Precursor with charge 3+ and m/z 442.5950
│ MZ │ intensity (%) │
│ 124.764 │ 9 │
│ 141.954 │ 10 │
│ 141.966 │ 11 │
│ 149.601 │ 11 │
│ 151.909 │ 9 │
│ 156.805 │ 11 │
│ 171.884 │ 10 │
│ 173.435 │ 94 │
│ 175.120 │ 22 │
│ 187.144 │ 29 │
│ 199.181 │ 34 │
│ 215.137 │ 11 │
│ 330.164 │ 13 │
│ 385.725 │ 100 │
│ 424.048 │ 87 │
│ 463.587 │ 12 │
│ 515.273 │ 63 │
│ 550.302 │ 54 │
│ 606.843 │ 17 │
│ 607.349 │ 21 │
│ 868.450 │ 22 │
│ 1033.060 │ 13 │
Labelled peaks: y6++ 385.725 | y4 515.273 | y9++ 550.302 | a2 199.181 | internal-LT-CO 187.144 | y1 175.120 | y7-NH3 868.450 | y10++ 13C 607.349 | y10++ 606.843 | internal-TID 330.164 | internal-LT 215.137
Suggested sequence: ILTIDVRPGWR
Probability correct: 0.99
Elemental formula: C61H100N18O15; Calculated monoisotopic mass: 1324.7616 Da; Bond coverage: 5 of 10; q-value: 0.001; Protein's organism: Mus musculus; Observed mass: 1324.763 Da

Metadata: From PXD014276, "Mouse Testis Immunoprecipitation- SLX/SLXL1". Species: Mus musculus. Immunoprecipitation of SLX/SLXL1 from mouse testis lysate followed by mass spectrometry. Testes from wild type, Slx knockout, Slxl1 knockout and double knockout males were compared to identify interacting proteins. The sample: material: testis lysate; treatment: SLX/SLXL1 antibody immunoprecipitation. Enzymatic digestion was performed using trypsin. Precursor fragmentation: HCD.